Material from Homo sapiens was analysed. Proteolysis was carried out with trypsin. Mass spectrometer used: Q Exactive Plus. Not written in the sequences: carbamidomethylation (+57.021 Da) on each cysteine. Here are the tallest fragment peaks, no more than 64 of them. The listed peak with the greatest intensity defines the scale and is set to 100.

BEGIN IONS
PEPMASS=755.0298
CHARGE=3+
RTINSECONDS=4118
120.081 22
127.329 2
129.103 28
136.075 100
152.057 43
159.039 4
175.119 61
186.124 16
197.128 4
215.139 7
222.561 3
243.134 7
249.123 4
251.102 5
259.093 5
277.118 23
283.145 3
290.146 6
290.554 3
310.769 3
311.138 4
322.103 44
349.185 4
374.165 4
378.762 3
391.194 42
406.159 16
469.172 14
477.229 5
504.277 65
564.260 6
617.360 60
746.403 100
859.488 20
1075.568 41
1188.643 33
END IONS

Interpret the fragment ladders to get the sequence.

From precursor m/z 755.0298 and charge 3+, the neutral mass comes to 2262.068 Da.

y series from the C-terminal end, starting value H2O + H+ (19.018):
y1 175.119: +156.101 = R
y2 290.146: +115.027 = D
y3 391.194: +101.048 = T
y4 504.277: +113.083 = L/I
y5 617.360: +113.083 = L/I
y6 746.403: +129.043 = E
y7 859.488: +113.085 = L/I
y9 1075.568: +216.080 = a gap that could be D + T, or E + S
y10 1188.643: +113.075 = L/I
Step from the final y ion to the whole peptide (MH+): 1074.43 = a gap that this step does not resolve

From the N-terminus, the b series, with one proton (1.007) as its origin:
b1 159.039: +158.032 = D with the terminal +43.01
b2 322.103: +163.064 = Y
b3 469.172: +147.069 = F

From b 469.172, y 1188.643 and the neutral mass: 606.27 = a gap that this step does not resolve

So far the sequence reads [Carbamyl]-DYF[606.27 Da]L[216.080 Da]LELLTDR, with masses in place of the unread parts. Each L may be isoleucine.

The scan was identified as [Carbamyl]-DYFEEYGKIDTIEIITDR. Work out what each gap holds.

EEYGK accounts for the 606.27 gap (calc. 606.265).
DT accounts for the 216.080 gap (calc. 216.075).
Its calculated mass is 2262.069 Da, and the precursor gives 2262.068.

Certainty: fairly high
Fragment annotation: 120.081 is Imm-F, 136.075 is Imm-Y, 159.039 is b1, 175.119 is y1, 186.124 is internal-GK, 197.128 is internal-TI-H2O, 215.139 is internal-TI, 243.134 is internal-IE, 249.123 is internal-FE-CO, 259.093 is internal-EE, 277.118 is internal-FE, 283.145 is internal-YF-CO, 290.146 is y2, 311.138 is internal-YF, 322.103 is b2, 349.185 is internal-YGK, 374.165 is y3-NH3, 391.194 is y3, 406.159 is internal-FEE, 469.172 is b3, 504.277 is y4, 617.360 is y5, 746.403 is y6, 859.488 is y7, 1075.568 is y9, 1188.643 is y10